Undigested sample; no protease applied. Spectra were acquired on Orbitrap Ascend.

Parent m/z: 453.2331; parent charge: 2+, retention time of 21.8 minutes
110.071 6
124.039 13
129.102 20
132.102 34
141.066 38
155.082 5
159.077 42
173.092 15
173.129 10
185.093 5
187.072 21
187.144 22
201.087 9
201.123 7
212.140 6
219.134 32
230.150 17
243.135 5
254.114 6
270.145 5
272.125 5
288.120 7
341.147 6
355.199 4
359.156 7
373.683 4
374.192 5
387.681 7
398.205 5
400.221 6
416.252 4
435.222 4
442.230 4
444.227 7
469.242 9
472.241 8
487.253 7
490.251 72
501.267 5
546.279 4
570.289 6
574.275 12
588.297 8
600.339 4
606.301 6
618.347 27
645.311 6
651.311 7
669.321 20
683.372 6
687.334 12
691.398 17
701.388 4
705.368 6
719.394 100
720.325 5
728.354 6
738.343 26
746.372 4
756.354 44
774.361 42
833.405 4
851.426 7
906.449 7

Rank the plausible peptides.
GETKPSSSL
Assignment confidence: secure
Also possible: none in contention

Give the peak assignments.
y7 719.394
y5 490.251
b8-H2O 756.354
b8 774.361
a2 159.077
y1 132.102
y2 219.134
y6 618.347
b2 187.072
b7-H2O 669.321
internal-TK 230.150
b7 687.334
y5-H2O 472.241
y2-H2O 201.123
p-H2O++ 444.227
internal-PSSS 359.156
b8++ 387.681
b3 288.120
internal-PSS-H2O 254.114
internal-TK-H2O 212.140
internal-KPSS 400.221
b4-H2O 398.205
internal-PSS 272.125
internal-PS 185.093
y6-H2O 600.339
y7-H2O 701.388
a8 746.372

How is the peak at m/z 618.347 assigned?
m/z 618.347 is due to y6, that is, the last 6 residues (KPSSSL), charge 1+.